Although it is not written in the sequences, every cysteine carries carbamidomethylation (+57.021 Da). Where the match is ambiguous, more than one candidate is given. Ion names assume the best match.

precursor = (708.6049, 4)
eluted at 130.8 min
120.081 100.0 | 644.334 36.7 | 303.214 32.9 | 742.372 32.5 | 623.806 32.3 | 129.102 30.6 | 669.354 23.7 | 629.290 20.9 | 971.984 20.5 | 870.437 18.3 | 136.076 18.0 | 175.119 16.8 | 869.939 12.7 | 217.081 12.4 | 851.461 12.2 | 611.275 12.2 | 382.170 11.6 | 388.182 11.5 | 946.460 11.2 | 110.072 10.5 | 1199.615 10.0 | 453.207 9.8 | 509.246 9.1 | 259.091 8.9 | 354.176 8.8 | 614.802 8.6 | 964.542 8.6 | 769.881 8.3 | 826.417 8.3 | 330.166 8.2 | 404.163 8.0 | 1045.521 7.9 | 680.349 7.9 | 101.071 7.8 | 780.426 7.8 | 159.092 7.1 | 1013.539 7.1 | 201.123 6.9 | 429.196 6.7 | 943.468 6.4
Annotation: 101.07 immonium Q | 110.07 immonium H | 120.08 immonium F | 159.09 immonium W | 175.12 y1 | 201.12 internal SL | 303.21 y2 | 388.18 b4 | 611.28 b7-H2O | 629.29 b7 | 644.33 y5 | 742.37 b8 | 769.88 y12²⁺ | 826.42 y13²⁺ | 869.94 y14²⁺ | 870.44 y14²⁺ M+1 | 943.47 y15²⁺ | 946.46 b10 | 971.98 y16²⁺ | 1013.54 y8 | 1045.52 y17²⁺ | 1199.62 y9
Suggested sequence: KSGDPGSLFGFSLAMHWQLQPEDKR - very high
Modified residues: none | Chemical formula: C127H191N35O37S | Theoretical neutral mass: 2830.3861 Da | Share of listed intensity explained: 64% | Backbone bonds with an ion: 13 of 24 | Source protein: Integrin alpha-6 (Itga6, Q61739)

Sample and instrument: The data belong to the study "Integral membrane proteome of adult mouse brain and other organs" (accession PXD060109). The material is from Mus musculus. Sample details: genotype: wild type; material: intestine; extract: integral membrane fraction (carbonate-extracted); time: adult. Digested with trypsin.